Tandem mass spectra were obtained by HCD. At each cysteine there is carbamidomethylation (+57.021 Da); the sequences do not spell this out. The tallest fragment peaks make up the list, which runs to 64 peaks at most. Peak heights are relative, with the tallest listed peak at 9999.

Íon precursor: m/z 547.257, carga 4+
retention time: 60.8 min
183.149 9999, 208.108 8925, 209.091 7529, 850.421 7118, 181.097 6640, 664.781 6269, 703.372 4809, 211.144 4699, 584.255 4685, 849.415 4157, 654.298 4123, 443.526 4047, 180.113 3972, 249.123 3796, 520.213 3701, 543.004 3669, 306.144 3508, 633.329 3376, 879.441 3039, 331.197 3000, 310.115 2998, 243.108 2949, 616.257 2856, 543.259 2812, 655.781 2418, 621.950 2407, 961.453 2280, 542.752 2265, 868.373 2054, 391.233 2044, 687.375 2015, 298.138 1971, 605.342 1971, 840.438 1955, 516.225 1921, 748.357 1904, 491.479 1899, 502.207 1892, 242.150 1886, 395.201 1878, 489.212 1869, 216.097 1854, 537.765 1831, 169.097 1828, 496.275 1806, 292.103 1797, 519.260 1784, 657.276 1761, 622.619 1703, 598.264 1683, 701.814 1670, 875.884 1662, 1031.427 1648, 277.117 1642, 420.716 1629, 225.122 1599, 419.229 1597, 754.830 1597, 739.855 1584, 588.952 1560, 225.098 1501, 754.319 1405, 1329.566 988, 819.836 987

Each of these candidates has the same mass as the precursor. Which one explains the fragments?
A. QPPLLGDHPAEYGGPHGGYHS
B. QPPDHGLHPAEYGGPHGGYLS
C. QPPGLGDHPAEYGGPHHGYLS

Choice A (QPPLLGDHPAEYGGPHGGYHS). Matched fragment ions of the b and y series: 15 for A, 2 for B and 2 for C.

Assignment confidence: 99%
Peak labels:
169.10  internal PA
183.15  internal PL-CO
208.11  b2-H2O
209.09  b2-NH3
211.14  internal PL
225.10  y2-H2O
243.11  y2
298.14  internal PAE
306.14  b3-NH3
310.12  internal GDH
419.23  b4-NH3
420.72  b8-H2O++
443.53  y13+++
489.21  y14+++
496.28  internal PLLGD
502.21  y5-H2O
516.23  y10++
520.21  y5
542.75  prec-H2O++++
543.00  prec-NH3++++
543.26  prec-NH3++++ iso1
584.26  y17+++
616.26  y12++
621.95  y18+++
633.33  internal PLLGDH
654.30  y19+++
655.78  y13-H2O++
657.28  y6
664.78  y13++
703.37  b7-H2O
754.32  y7
840.44  b8-H2O
868.37  y9
875.88  y17++
1031.43  y10